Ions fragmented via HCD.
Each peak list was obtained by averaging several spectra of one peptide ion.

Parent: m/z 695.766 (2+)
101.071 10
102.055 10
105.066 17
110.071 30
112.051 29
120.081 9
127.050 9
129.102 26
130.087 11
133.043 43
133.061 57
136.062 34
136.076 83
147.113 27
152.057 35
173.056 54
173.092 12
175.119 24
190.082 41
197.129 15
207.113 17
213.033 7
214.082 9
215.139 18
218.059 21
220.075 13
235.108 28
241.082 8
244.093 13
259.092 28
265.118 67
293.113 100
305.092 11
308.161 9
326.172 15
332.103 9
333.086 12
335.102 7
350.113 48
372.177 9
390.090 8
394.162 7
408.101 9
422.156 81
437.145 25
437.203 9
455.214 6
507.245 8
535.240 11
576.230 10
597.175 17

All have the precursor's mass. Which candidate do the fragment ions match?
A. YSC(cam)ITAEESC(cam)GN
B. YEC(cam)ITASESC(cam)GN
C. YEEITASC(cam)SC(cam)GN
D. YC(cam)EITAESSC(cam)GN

Choice C (YEEITASC(cam)SC(cam)GN).

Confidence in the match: high
Ions assigned:
y1: 133.06
y2: 190.08
y3: 350.11
y4: 437.15
y5: 597.18
b2: 293.11
b3: 422.16
b4: 535.24
y2-NH3: 173.06
y3-H2O: 332.10
y3-NH3: 333.09
a2: 265.12
a3: 394.16
a4: 507.25
int TA: 173.09
int IT-H2O: 197.13
int IT: 215.14
int C(cam)G: 218.06
int EE-H2O: 241.08
int EE: 259.09
int SC(cam)G: 305.09
int SC(cam)S: 335.10
int EEI: 372.18
int C(cam)SC(cam)-H2O: 390.09
int C(cam)SC(cam): 408.10
imm. E: 102.06
imm. C(cam): 133.04
imm. Y: 136.08